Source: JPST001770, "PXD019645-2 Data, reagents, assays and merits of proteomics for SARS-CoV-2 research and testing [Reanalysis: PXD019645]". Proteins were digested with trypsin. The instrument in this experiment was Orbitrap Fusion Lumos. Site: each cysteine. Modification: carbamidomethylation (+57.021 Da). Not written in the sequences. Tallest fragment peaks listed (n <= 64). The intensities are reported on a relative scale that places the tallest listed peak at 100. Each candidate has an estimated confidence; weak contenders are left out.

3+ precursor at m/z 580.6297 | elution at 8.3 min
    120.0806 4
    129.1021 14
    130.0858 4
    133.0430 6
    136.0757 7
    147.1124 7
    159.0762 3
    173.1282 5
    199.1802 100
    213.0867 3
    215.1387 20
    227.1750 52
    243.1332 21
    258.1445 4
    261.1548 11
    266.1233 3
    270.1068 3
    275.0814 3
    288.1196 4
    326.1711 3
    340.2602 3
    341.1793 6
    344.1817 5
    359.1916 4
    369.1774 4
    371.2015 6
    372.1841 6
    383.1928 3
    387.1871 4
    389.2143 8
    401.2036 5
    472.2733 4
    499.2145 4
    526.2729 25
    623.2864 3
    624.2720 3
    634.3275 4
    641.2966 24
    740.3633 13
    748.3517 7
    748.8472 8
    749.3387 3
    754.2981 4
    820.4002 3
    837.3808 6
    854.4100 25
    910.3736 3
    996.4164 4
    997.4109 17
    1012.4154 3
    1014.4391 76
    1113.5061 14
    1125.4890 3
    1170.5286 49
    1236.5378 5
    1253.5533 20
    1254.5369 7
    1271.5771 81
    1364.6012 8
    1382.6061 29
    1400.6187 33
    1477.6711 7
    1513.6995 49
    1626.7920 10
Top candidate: LLLETGVCNVDHQNK
Probability correct: 0.99
PTMs: only the fixed ones | Molecular formula: C73H122N22O25S | Matched intensity: 87% | Bond coverage: 14 of 14 | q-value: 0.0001 | Neutral mass: 1738.867 Da | Order taken from the database: none
Fragment assignments: 147.1124 (y1) | 261.1548 (y2) | 389.2143 (y3) | 526.2729 (y4) | 641.2966 (y5) | 740.3633 (y6) | 854.4100 (y7) | 1014.4391 (y8) | 1113.5061 (y9) | 1170.5286 (y10) | 1271.5771 (y11) | 1400.6187 (y12) | 1513.6995 (y13) | 1626.7920 (y14) | 227.1750 (b2) | 340.2602 (b3) | 129.1021 (y1-H2O) | 130.0858 (y1-NH3) | 371.2015 (y3-H2O) | 372.1841 (y3-NH3) | 623.2864 (y5-H2O) | 624.2720 (y5-NH3) | 837.3808 (y7-NH3) | 997.4109 (y8-NH3) | 499.2145 (y8-NH3 2+) | 1382.6061 (y12-H2O) | 748.3517 (y13-H2O 2+) | 748.8472 (y13-NH3 2+) | 199.1802 (a2) | 159.0762 (internal TG) | 215.1387 (internal LE-CO) | 243.1332 (internal LE) | 258.1445 (internal TGV) | 266.1233 (internal HQ) | 270.1068 (internal ETG-H2O) | 275.0814 (internal CN) | 288.1196 (internal ETG) | 326.1711 (internal LET-H2O) | 344.1817 (internal LET) | 387.1871 (internal ETGV) | 401.2036 (internal LETG) | 133.0430 (Imm-C(cam))